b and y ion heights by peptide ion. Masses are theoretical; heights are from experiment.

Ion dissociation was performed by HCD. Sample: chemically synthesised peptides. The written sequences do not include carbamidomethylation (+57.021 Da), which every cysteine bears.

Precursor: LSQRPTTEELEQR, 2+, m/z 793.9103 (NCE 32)
175.119 322 y1
303.178 999 y2
485.283 426 b4
545.304 253 y4
551.772 90 y9 2+
578.304 72 b10 2+
674.347 203 y5
737.368 60 y12 2+
904.437 95 y7
913.474 143 b8
1042.516 253 b9
1102.537 905 y9
1155.600 174 b10
1284.643 705 b11
1412.702 204 b12

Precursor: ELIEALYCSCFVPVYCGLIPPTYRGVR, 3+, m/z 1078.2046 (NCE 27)
175.119 81 y1
243.134 425 b2
356.218 144 b3
473.267 999 y8 2+
485.261 88 b4
529.809 31 y9 2+
556.298 340 b5
669.382 168 b6
694.877 47 y12 2+
776.409 88 y13 2+
832.445 70 b7
874.469 403 y15 2+
924.003 123 y16 2+
997.538 56 y17 2+
1121.069 219 y19 2+
1201.084 396 y20 2+
1282.616 442 y21 2+
1339.158 176 y22 2+
1374.677 79 y23 2+
1439.198 73 y24 2+

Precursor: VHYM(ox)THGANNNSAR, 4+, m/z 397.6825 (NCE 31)
175.119 996 y1
237.135 999 b2
246.156 767 y2
333.188 902 y3
393.174 100 b6 2+
400.198 154 b3
421.684 285 b7 2+
447.231 130 y4
457.203 147 b8 2+
514.224 160 b9 2+
571.246 80 b10 2+

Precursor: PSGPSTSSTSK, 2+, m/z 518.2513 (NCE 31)
147.113 145 y1
185.092 525 b2
234.145 116 y2
242.114 203 b3
335.193 43 y3
397.698 171 y8 2+
422.225 75 y4
426.209 160 y9 2+
469.725 55 y10 2+
509.257 999 y5
610.304 114 y6
697.336 119 y7
794.389 273 y8
851.411 758 y9
938.443 881 y10

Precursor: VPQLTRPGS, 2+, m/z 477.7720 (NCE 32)
106.050 20 y1
197.128 67 b2
259.140 4 y5 2+
260.124 73 y3
325.187 25 b3
379.711 21 y7 2+
416.225 36 y4
428.238 999 y8 2+
438.271 8 b4
517.273 232 y5
630.357 547 y6
695.420 10 b6
758.416 487 y7
855.468 136 y8

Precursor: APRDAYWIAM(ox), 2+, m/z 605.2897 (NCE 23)
166.053 519 y1
169.097 1 b2
237.090 999 y2
325.198 8 b3
350.174 180 y3
430.706 83 b7 2+
440.225 6 b4
487.248 171 b8 2+
511.262 22 b5
522.767 127 b9 2+
536.254 77 y4
569.771 9 y9 2+
674.326 109 b6
699.317 10 y5
770.354 1 y6
860.405 298 b7
885.381 2 y7
973.489 679 b8
1041.482 2 y8
1044.526 343 b9

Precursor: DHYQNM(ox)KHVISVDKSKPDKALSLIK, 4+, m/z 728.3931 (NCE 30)
147.113 581 y1
253.093 999 b2
260.197 231 y2
373.281 86 y3
416.156 203 b3
492.808 251 y9 2+
535.727 81 b8 2+
585.261 364 b9 2+
600.372 84 y11 2+
641.803 170 b10 2+
642.988 256 b16 3+
660.061 214 y18 3+
664.419 169 y12 2+
734.854 123 b12 2+
772.529 147 y7
792.367 132 b13 2+
814.983 170 y15 2+
856.415 119 b14 2+
871.525 413 y16 2+
884.458 181 b23 3+
886.826 139 y23 3+
899.931 125 b15 2+
921.059 166 y17 2+
922.153 133 b24 3+
984.609 454 y9

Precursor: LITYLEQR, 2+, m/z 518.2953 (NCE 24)
175.119 62 y1
227.175 492 b2
303.178 28 y2
328.223 105 b3
405.211 128 y6 2+
432.220 113 y3
461.753 35 y7 2+
491.286 37 b4
545.304 205 y4
708.367 180 y5
809.415 999 y6
922.499 45 y7

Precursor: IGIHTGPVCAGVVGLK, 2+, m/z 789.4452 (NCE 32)
147.113 775 y1
171.113 129 b2
260.197 223 y2
317.218 557 y3
416.287 453 y4
421.256 396 b4
522.303 373 b5
532.271 140 b11 2+
581.805 160 b12 2+
643.414 153 y7
647.850 638 y13 2+
732.903 176 y15 2+
775.446 129 b8
803.444 271 y8
999.566 433 y10
1006.514 140 b10
1056.587 977 y11
1063.535 306 b11
1157.635 999 y12
1162.604 367 b12
1261.672 165 b13
1294.694 151 y13

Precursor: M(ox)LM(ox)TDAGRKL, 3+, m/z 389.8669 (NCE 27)
132.102 71 y1
237.163 69 y4 2+
261.127 82 b2
272.682 999 y5 2+
330.195 118 y6 2+
380.719 241 y7 2+
454.237 349 y8 2+
473.319 317 y4
510.779 108 y9 2+
544.357 351 y5
659.383 263 y6
760.431 228 y7

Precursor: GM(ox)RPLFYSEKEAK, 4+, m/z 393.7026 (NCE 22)
147.113 94 y1
181.086 170 b3 2+
205.064 43 b2
218.150 183 y2
229.613 45 b4 2+
238.147 15 y4 2+
285.480 40 y7 3+
286.155 82 b5 2+
302.669 15 y5 2+
334.503 75 y8 3+
346.185 221 y6 2+
347.193 55 y3
359.689 91 b6 2+
361.165 195 b3
404.548 204 y10 3+
427.716 625 y7 2+
456.582 745 y11 3+
458.218 35 b4
475.287 49 y4
484.737 16 b8 2+
501.251 999 y8 2+
505.594 247 y12 3+
557.793 160 y9 2+
571.302 183 b5
604.330 65 y5
606.319 127 y10 2+
613.305 15 b10 2+
691.362 270 y6
718.370 37 b6
854.425 90 y7
1001.494 31 y8